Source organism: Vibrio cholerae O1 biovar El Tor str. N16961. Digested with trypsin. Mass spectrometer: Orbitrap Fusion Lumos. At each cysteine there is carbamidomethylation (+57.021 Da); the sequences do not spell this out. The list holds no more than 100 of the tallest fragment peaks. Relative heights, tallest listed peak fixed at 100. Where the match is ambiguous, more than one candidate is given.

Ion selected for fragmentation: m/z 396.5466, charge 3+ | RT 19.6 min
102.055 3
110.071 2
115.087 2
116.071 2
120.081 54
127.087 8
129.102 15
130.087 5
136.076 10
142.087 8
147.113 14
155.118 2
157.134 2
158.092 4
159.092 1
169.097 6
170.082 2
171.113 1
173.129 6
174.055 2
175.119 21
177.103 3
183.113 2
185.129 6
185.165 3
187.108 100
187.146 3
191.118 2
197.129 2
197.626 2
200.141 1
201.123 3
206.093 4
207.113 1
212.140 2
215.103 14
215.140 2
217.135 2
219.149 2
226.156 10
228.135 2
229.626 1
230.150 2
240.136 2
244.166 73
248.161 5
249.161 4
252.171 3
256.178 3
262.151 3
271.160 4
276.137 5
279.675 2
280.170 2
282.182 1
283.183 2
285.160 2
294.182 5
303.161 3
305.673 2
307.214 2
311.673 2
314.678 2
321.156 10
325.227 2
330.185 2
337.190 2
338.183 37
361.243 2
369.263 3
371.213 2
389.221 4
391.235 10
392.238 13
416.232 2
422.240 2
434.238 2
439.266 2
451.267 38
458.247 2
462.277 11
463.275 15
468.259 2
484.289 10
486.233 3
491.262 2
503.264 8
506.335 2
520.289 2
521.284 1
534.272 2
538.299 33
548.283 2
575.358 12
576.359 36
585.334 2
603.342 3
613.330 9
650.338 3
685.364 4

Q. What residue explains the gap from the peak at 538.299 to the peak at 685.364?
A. Here the gap is 147.065, a match for phenylalanine (F) with its residue mass of 147.068.

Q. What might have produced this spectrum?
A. M[Oxidation]KLNFSLYR (prob. 0.99)

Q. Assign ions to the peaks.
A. 175.12 = y1, 338.18 = y2, 451.27 = y3, 538.30 = y4, 685.36 = y5, 276.14 = b2, 389.22 = b3, 503.26 = b4, 650.34 = b5, 158.09 = y1-NH3, 321.16 = y2-NH3, 434.24 = y3-NH3, 520.29 = y4-H2O, 212.14 = b2-CH4SO, 371.21 = b3-H2O, 439.27 = b4-CH4SO, 486.23 = b4-NH3, 120.08 = F immonium, 136.08 = Y immonium
Probably mixed in: RVLDELTLTK (3+, m/z 396.57): 147.11 = y1, 248.16 = y2, 256.18 = b2, 361.24 = y3, 369.26 = b3, 484.29 = b4, 613.33 = b5